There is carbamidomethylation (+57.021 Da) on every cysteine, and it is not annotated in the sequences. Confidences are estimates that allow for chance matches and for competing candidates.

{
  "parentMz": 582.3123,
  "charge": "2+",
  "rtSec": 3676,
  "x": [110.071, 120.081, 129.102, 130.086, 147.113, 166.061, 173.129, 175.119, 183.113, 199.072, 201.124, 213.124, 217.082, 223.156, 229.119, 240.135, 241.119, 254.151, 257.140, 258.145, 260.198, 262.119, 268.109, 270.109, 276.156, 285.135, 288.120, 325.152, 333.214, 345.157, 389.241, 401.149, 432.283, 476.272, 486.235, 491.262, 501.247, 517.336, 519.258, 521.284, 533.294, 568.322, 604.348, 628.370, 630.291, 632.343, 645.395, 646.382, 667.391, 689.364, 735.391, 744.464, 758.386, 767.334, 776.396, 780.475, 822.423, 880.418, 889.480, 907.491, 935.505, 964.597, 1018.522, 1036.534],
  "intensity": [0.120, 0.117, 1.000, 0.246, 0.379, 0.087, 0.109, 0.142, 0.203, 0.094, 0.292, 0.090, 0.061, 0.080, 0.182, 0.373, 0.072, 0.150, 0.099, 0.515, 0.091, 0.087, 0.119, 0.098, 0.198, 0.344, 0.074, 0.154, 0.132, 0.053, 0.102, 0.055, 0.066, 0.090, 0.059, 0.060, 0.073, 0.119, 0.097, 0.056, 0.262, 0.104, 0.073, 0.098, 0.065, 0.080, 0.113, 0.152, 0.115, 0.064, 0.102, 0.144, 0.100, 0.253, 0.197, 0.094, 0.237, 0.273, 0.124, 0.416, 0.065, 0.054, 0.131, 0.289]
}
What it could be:
1. LDISSSEVSVK	0.98
Mods: none
Monoisotopic mass: 1162.6081 Da
Backbone bonds with an ion: 6 of 10
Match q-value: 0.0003
From protein: UbiD family decarboxylase (HMPREF0397_1769, D5REY4)
Residues: 906-916
Taxon: Fusobacterium nucleatum
Measured neutral mass: 1162.610 Da
Residues the ladder does not order: L1-D2, S5-E7, S9-V10
Marked peaks: y1+ at 147.113; y3+ at 333.214; y4+ at 432.283; y7+ at 735.391; y8+ at 822.423; y9+ at 935.505; b2+ at 229.119; y1-H2O+ at 129.102; y1-NH3+ at 130.086; a2+ at 201.124
Probable co-eluting peptide: KEGGFLGSIEK/2 at m/z 582.82, with b2+ at 258.145; y2+ at 276.156; y3+ at 389.241; y4+ at 476.272; b5+ at 519.258; y5+ at 533.294; b6+ at 632.343; y6+ at 646.382; b7+ at 689.364; b8+ at 776.396; b9+ at 889.480; y9+ at 907.491; b10+ at 1018.522; y10+ at 1036.534

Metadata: The biological source of the sample is Fusobacterium nucleatum subsp. nucleatum ATCC 23726. Sample details: strain: ATCC 23726; material: cells; genome: NZ_CP028109.1. Peptides were generated by digestion with trypsin. Fragmentation was carried out by HCD, with Orbitrap Fusion as the instrument.